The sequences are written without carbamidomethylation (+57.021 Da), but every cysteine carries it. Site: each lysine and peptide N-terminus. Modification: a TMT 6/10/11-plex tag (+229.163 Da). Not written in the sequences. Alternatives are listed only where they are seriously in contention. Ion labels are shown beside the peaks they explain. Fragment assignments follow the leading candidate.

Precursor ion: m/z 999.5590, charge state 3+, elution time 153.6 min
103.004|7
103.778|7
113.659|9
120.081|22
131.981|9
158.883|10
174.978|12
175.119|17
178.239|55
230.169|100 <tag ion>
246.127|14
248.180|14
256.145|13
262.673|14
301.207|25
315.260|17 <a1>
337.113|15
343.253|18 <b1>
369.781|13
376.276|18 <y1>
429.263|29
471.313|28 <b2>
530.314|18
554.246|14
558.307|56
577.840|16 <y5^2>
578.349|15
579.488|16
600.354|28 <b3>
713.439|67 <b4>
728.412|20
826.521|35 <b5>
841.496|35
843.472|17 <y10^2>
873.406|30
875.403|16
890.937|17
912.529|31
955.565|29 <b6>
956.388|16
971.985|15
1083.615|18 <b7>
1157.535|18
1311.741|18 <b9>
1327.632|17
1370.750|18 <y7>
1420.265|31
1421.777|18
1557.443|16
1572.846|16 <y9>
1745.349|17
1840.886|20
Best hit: IQEIIEQLDITTSEYEKEK
Match probability: 99%
Mods: only the fixed ones; Elemental formula: C125[13C]12H225N26[15N]3O44; Calculated mass: 2995.6574 Da; Mass error: -0.7 ppm; Share of listed intensity explained: 38%; Bonds covered: 12 of 18; Protein's organism: Felis catus; Order not fixed by the main ion series: L8-D9, S13-E14, Y15-E18

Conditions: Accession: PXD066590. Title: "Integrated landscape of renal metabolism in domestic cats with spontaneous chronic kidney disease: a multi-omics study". Species sampled: Felis catus. Recorded for this sample: material: kidney cortex. The digesting enzyme was trypsin. The measurements were made on Orbitrap Fusion Lumos.